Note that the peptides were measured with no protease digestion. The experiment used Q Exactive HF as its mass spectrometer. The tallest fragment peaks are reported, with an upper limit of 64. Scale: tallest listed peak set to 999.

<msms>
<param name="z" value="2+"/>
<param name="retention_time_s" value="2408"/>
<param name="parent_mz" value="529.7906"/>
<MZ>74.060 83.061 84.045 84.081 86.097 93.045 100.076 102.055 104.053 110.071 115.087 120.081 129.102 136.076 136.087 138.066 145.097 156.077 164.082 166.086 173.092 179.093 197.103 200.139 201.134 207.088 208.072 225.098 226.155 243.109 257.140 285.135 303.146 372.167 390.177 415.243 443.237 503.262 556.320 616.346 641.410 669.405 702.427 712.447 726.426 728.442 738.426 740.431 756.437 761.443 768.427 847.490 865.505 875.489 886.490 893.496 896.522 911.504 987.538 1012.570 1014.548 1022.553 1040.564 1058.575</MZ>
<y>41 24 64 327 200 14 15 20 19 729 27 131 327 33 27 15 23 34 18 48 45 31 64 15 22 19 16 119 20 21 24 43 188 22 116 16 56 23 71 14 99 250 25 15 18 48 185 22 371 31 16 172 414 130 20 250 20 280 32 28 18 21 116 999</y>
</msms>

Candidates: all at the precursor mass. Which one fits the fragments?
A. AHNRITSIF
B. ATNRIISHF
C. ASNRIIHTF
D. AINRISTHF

B
The b and y ion matches total 3 for A, 13 for B, 3 for C and 5 for D.

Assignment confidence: near certain
Interpreted peaks:
| m/z | ion |
|---|---|
| 166.086 | y(1) |
| 303.146 | y(2) |
| 390.177 | y(3) |
| 503.262 | y(4) |
| 616.346 | y(5) |
| 886.490 | y(7) |
| 987.538 | y(8) |
| 173.092 | b(2) |
| 443.237 | b(4) |
| 556.320 | b(5) |
| 669.405 | b(6) |
| 756.437 | b(7) |
| 893.496 | b(8) |
| 285.135 | y(2)-H2O |
| 372.167 | y(3)-H2O |
| 738.426 | b(7)-H2O |
| 875.489 | b(8)-H2O |
| 145.097 | a(2) |
| 415.243 | a(4) |
| 641.410 | a(6) |
| 728.442 | a(7) |
| 865.505 | a(8) |
| 1058.575 | precursor |
| 197.103 | internal SH-CO |
| 207.088 | internal SH-H2O |
| 225.098 | internal SH |
| 74.060 | immonium T |
| 86.097 | immonium L/I |
| 110.071 | immonium H |
| 120.081 | immonium F |